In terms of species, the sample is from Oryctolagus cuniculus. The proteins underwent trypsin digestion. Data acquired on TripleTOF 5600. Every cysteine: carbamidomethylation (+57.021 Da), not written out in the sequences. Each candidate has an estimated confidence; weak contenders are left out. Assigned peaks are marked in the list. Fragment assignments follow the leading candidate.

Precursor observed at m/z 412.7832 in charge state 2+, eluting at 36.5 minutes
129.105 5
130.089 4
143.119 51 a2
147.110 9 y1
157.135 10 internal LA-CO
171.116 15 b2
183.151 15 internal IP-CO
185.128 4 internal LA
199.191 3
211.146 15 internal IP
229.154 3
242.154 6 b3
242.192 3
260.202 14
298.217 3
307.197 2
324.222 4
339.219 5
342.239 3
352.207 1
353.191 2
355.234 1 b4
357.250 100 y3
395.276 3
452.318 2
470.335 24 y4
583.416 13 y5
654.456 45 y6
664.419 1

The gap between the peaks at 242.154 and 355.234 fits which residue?
Gap of 113.080 observed, consistent with residue mass 113.084 for leucine or isoleucine (L/I).

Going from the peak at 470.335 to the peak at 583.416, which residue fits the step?
The two peaks differ by 113.081; this matches leucine or isoleucine (L/I), residue mass 113.084.

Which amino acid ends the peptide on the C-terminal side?
Lysine (K)

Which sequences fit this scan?
1. GLAIIPLK 0.99

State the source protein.
aldehyde oxidase (AOX1, A0A5F9DKC9), residues 1003 to 1010.

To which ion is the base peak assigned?
The m/z 357.250 peak is y3, meaning the last 3 residues (PLK), charge 1+.

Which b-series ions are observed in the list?
b2, b3 and b4.